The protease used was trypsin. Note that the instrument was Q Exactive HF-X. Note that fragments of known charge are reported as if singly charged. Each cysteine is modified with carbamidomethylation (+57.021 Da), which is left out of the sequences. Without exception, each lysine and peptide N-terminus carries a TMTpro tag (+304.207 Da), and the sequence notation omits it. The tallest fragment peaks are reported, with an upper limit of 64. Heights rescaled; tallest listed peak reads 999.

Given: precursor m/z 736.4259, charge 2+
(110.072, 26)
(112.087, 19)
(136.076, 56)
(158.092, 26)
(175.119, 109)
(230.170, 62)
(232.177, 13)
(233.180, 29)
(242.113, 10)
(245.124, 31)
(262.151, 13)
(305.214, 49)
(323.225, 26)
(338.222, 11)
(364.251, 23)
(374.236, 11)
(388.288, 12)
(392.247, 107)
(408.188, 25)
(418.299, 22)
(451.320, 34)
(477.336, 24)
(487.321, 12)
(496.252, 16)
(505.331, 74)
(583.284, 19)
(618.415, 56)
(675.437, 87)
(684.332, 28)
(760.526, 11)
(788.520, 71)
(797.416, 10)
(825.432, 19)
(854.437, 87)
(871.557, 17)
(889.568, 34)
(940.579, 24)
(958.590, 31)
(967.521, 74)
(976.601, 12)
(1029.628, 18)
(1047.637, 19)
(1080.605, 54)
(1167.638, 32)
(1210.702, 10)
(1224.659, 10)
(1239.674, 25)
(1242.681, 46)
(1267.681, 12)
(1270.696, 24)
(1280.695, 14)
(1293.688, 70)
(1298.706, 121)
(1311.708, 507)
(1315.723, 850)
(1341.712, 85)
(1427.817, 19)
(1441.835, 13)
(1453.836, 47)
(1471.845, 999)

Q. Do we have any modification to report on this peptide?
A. No reportable modification.

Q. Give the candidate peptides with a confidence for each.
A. {"SIIGITSAYSR": 0.99}

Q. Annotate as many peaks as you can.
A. R-NH3 immonium 112.087, Y immonium 136.076, y1-NH3 158.092, y1 175.119, y2-NH3 245.124, y2 262.151, cleaved tag 305.214, a1 364.251, b1 392.247, y3-NH3 408.188, a2 477.336, b2-H2O 487.321, y4 496.252, b2 505.331, y5 583.284, b3 618.415, b4 675.437, y6 684.332, a5 760.526, b5 788.520, y7 797.416, y8 854.437, b6-H2O 871.557, b6 889.568, b7-H2O 958.590, y9 967.521, b7 976.601, b8-H2O 1029.628, b8 1047.637, y10 1080.605, b9 1210.702, precursor 1471.845

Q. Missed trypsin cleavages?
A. Missed sites: 0.

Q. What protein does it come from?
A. Protein phosphatase 1 regulatory subunit (PPP1R12A, A0A9F5JCV6), residues 837 to 847.